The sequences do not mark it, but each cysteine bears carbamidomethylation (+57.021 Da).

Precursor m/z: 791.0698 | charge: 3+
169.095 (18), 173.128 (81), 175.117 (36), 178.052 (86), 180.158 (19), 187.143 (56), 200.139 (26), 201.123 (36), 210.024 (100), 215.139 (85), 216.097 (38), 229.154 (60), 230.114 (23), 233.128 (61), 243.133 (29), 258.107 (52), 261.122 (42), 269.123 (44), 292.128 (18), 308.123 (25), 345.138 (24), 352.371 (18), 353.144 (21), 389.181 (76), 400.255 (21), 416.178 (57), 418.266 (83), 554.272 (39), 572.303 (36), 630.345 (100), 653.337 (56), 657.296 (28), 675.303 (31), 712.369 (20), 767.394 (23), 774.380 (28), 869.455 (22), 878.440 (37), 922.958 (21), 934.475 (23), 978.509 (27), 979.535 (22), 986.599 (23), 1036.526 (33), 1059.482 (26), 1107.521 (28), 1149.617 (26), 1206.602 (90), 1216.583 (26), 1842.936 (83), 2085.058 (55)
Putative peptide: ASQEISGYLSWLQQKPDGTIK plus a sodium ion in place of a proton (+21.982 Da), site not determined
Confidence: 0.40
Peaks accounted for:
m/z 418.27: y4
m/z 1842.94: y16
m/z 416.18: b4
m/z 2085.06: y18
m/z 269.12: b3-H2O
m/z 878.44: y15^2
m/z 201.12: y4-NH3^2
m/z 1036.53: y9
m/z 978.51: y17^2
m/z 1149.62: y10
m/z 308.12: internal-SGY
m/z 345.14: internal-SQE
m/z 869.46: y15-H2O^2
m/z 400.26: y4-H2O

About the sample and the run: Sample: Mus musculus. The study examines how loss of the IQ-motif protein IQCN causes sperm head defects and fertilization failure. Calmodulin was immunoprecipitated from testes of wild-type and Iqcn knockout mice (two per group) and co-precipitated proteins were quantified label-free by LC-MS to find calmodulin-binding proteins altered by IQCN loss. Conditions of this sample: strain: C57BL/6J; material: testis; time: 8 weeks of age; extract: calmodulin immunoprecipitation eluate. The digesting enzyme was trypsin. Tandem mass spectra were obtained on Q Exactive HF. Note that fragments of known charge are reported as if singly charged.